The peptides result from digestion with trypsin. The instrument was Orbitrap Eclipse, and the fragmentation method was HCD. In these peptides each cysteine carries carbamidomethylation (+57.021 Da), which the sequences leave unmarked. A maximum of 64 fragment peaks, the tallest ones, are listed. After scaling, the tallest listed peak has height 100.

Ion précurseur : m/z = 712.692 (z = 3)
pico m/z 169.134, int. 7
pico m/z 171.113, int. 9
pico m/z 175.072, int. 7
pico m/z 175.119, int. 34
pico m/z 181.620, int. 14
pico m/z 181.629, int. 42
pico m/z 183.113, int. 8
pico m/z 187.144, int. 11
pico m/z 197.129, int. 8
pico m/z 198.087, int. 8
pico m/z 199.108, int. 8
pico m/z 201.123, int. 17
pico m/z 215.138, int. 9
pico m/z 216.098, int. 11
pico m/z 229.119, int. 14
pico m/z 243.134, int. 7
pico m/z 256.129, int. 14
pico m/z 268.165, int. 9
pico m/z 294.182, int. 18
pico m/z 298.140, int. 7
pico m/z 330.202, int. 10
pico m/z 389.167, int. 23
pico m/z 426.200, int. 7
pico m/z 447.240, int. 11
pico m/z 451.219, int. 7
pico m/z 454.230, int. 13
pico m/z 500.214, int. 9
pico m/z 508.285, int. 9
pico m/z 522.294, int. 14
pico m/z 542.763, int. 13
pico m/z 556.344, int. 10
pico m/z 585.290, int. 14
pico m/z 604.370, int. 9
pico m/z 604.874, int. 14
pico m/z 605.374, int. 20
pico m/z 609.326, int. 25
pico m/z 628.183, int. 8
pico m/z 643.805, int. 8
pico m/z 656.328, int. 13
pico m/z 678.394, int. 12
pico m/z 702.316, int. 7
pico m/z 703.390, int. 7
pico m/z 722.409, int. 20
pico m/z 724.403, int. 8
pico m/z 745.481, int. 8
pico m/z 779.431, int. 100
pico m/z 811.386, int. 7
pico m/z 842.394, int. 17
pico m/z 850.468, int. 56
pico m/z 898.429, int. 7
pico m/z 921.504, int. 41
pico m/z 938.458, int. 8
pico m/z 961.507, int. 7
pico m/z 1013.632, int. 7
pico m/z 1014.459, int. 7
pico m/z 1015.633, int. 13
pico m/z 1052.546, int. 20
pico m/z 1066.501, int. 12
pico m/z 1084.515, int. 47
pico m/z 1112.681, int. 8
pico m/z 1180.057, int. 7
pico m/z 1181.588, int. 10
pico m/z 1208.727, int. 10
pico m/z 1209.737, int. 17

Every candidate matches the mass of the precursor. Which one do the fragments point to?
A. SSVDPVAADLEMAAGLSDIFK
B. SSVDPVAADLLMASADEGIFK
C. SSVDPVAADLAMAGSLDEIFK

A fits best.

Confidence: confident, 99%
Fragment annotation:
int(PV-CO): 169.134
int(VA): 171.113
b2+: 175.072
int(LS-H2O): 183.113
int(PV): 197.129
int(LS): 201.123
int(LE-CO): 215.138
int(DL): 229.119
int(LE): 243.134
b3-H2O+: 256.129
int(PVA): 268.165
y2+: 294.182
b4+: 389.167
int(PVAAD): 454.230
y4+: 522.294
b6+: 585.290
y5+: 609.326
b7+: 656.328
y6+: 722.409
y7+: 779.431
b9+: 842.394
y8+: 850.468
y9+: 921.504
y10+: 1052.546
b11-H2O+: 1066.501
b11+: 1084.515
y11+: 1181.588